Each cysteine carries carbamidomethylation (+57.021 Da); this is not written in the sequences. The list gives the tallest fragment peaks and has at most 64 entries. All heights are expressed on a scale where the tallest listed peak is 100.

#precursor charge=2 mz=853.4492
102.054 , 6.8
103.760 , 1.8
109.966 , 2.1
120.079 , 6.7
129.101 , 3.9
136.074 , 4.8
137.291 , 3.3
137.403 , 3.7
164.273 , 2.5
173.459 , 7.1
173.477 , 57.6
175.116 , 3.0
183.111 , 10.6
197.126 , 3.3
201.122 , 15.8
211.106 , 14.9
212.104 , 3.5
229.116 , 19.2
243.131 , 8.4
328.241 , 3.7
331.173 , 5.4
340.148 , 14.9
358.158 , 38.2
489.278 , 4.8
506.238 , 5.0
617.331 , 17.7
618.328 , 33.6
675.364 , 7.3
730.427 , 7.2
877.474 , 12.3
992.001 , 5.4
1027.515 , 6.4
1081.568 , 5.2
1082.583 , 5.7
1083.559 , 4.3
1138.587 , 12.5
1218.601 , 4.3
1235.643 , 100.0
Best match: EVELPGGFFLGAGAVSR
Estimated probability: 0.99
Also possible: none close
Formula: C78H120N20O23
Calculated monoisotopic mass: 1704.8835 Da
Precursor error: +0.2 ppm
Backbone bonds with an ion: 10 of 16
From protein: Ester hydrolase C11orf54-like protein (ROHU_023316, A0A498N1E7)
Residues: 70-86
Protein's organism: Labeo rohita
Observed mass: 1704.884 Da
Residues whose order the peaks leave open: E1-V2, G7-F8, G11-A12, G13-S16
Explained peaks:
a1	102.054
imm F	120.079
y1	175.116
a2	201.122
b2-18	211.106
b2	229.116
int EL	243.131
b3-18	340.148
b3	358.158
y5	489.278
int PGGFF	506.238
y7	617.331
y13^2+	618.328
y8	730.427
y9	877.474
y11	1081.568
y12	1138.587
y13-17	1218.601
y13	1235.643

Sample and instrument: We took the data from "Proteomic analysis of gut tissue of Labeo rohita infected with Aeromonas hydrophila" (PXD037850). Sample source (organism): Labeo rohita. Recorded for this sample: material: intestine tissue; treatment: vehicle (PBS injection); time: 48 hours post infection. The peptides come from proteins digested with trypsin. Note that the data were acquired on Orbitrap Fusion with HCD fragmentation.